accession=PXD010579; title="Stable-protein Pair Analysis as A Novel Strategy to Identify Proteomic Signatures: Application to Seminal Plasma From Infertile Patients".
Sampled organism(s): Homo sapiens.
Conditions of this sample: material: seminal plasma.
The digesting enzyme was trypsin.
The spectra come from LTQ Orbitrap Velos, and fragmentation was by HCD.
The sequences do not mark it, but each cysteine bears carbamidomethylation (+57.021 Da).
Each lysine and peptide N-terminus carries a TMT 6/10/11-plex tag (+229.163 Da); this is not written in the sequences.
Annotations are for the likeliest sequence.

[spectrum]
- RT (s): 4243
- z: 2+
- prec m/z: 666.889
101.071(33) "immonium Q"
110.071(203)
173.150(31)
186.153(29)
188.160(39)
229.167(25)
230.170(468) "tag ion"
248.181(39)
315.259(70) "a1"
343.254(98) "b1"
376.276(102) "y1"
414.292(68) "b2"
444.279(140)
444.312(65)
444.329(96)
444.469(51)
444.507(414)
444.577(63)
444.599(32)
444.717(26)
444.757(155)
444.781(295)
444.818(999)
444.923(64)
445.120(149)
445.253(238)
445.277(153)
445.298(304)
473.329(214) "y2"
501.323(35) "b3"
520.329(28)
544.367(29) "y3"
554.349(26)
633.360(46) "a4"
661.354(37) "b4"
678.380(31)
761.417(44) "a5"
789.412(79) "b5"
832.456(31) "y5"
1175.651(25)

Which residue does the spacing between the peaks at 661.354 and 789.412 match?
For a gap of 128.058, the match is glutamine (Q), with residue mass 128.059.

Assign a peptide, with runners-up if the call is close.
LASCQAPK (prob. 0.99)

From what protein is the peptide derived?
Mucin-6 (MUC6, Q6W4X9), residues 761 to 768.

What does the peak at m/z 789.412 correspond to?
Identity of m/z 789.412: b5 - the first 5 residues (LASCQ), charge 1+.